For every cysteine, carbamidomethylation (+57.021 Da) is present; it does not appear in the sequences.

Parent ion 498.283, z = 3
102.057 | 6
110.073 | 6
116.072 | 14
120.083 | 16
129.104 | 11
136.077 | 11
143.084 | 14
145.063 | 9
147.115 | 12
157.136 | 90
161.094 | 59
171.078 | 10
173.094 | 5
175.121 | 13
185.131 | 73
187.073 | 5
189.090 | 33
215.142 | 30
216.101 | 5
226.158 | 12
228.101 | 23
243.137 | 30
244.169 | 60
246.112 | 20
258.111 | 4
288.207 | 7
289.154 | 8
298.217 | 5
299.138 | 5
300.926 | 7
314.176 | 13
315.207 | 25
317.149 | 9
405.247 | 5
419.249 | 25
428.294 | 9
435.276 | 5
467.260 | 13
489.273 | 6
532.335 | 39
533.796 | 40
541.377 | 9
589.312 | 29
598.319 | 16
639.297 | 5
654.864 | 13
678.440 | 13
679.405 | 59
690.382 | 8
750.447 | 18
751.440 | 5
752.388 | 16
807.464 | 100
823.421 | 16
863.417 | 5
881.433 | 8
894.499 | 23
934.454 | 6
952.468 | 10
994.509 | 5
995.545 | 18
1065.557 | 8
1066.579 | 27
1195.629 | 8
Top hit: LALEAGEMHLLAPK (99%)
Monoisotopic mass: 1491.8119 Da; Bonds covered: 12 of 13; Source protein: Uncharacterized protein (RAK27_10650, A0AAW9K620); Organism: Carnobacterium maltaromaticum; Stretches of unproven order: G6-E7
Identified fragments: {"102.06": "E immonium", "110.07": "H immonium", "129.10": "y1-18", "147.12": "y1", "157.14": "a2", "185.13": "b2", "187.07": "internal-GE", "215.14": "internal-LE-28", "226.16": "y2-18", "243.14": "internal-LE", "244.17": "y2", "258.11": "internal-EAG", "298.22": "b3", "314.18": "internal-ALE", "315.21": "y3", "405.25": "y7(2+)", "428.29": "y4", "435.28": "internal-HLLA", "489.27": "y9-18(2+)", "533.80": "y10(2+)", "541.38": "y5", "589.31": "y11-18(2+)", "598.32": "y11(2+)", "654.86": "y12(2+)", "678.44": "y6", "690.38": "y13(2+)", "934.45": "b9-18", "952.47": "b9", "995.55": "y9", "1065.56": "b10", "1066.58": "y10", "1195.63": "y11"}
Another precursor seems to contribute: TSGAFIMLR (2+, m/z 498.28): y1 175.12, b2 189.09, b3 246.11, y2 288.21, b4 317.15, y3 419.25, y4 532.34, y5 679.41, y6 750.45, y7 807.46, y8 894.50

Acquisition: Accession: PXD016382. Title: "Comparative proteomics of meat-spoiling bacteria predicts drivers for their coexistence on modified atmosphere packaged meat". Conditions of this sample: material: bacterial cells; medium: meat simulation medium; time: exponential growth phase. Digestion protease: trypsin. Instrument: Q Exactive HF-X, HCD.